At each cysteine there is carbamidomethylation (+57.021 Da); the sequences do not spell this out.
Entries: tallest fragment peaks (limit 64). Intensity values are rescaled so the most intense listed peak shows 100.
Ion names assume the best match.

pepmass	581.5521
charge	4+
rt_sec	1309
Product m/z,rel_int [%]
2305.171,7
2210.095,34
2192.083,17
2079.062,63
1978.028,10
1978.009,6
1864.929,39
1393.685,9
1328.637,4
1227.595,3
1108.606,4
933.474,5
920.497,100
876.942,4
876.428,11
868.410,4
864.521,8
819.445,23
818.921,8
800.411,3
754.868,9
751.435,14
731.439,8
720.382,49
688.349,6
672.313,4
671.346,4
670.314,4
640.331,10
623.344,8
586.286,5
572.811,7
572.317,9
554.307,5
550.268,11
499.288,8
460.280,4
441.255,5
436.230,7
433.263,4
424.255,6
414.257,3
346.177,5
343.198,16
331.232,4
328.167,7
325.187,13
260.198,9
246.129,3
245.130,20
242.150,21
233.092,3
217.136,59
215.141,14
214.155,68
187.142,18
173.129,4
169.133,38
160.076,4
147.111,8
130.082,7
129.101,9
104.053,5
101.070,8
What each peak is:
147.111: y1 +K
260.198: y2 +L
331.232: y3 +A
460.280: y4 +E
623.344: y5 +Y
751.435: y6 +K
864.521: y7 +L
554.307: y9 2+ +NE
640.331: y11 2+ +GD
754.868: y13 2+ +ND
818.921: y14 2+ +K
876.428: y15 2+ +D
1864.929: y16 +L
1978.009: y17 +L
2079.062: y18 +T
2210.095: y19 +M
245.130: b2 +IM
346.177: b3 +T
129.101: y1-H2O
424.255: y7-NH3 2+
2192.083: y19-H2O
328.167: b3-H2O
441.255: b4-H2O
217.136: a2
215.141: internal TL
104.053: immonium M
Candidates:
#1 IMTLLDKNDGDNELKYEALK: secure, 99%
Formula: C101H167N25O35S; Calculated mass: 2322.1777 Da; Precursor error: +0.7 ppm; Stretches of unproven order: N8-D9, G10-D11, N12-E13

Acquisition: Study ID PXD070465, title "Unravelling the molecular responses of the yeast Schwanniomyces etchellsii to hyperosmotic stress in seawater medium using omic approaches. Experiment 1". Enzymatic digestion was performed using trypsin. Instrument of acquisition: TripleTOF 6600+.